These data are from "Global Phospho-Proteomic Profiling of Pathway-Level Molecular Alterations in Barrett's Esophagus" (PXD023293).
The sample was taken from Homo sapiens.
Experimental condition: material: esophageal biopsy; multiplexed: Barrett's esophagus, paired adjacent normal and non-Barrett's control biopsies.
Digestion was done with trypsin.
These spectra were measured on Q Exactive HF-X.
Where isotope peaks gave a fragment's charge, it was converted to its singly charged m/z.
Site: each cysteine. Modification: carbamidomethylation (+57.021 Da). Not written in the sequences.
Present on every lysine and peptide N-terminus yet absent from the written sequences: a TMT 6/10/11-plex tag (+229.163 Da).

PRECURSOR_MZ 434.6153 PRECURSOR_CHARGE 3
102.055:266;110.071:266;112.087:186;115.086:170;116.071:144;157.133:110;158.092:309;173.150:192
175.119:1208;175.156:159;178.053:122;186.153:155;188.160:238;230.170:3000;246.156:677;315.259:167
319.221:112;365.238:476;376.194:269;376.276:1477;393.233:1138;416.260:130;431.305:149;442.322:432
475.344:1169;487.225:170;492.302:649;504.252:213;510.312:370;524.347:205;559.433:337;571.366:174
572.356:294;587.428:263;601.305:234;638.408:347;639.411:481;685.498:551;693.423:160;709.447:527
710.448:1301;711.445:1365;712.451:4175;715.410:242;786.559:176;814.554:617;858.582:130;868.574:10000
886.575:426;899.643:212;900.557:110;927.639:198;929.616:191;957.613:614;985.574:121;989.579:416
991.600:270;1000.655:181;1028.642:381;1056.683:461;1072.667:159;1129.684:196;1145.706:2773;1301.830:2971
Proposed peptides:
#1 KVQLEAR, probability 0.90
Modifications: only the fixed ones
Molecular formula: C52[13C]8H106N14[15N]2O15
Theoretical neutral mass: 1300.8233 Da
Mass error: +0.6 ppm
Explained intensity: 25%
Cleavages seen: 5 of 6
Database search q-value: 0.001
Source protein: Collagen alpha-1(XVIII) chain (COL18A1, P39060)
Organism: Homo sapiens
Observed mass: 1300.824 Da
Peak identities: 230.170: tag ion | 1301.830: precursor | 175.119: y1 | 246.156: y2 | 814.554: b3 | 1056.683: b5 | 559.433: a1 | 158.092: y1-NH3 | 102.055: immonium E | 587.428: b1 | 715.410: y6 | 899.643: a4 | 927.639: b4 | 112.087: immonium R-NH3 | 786.559: a3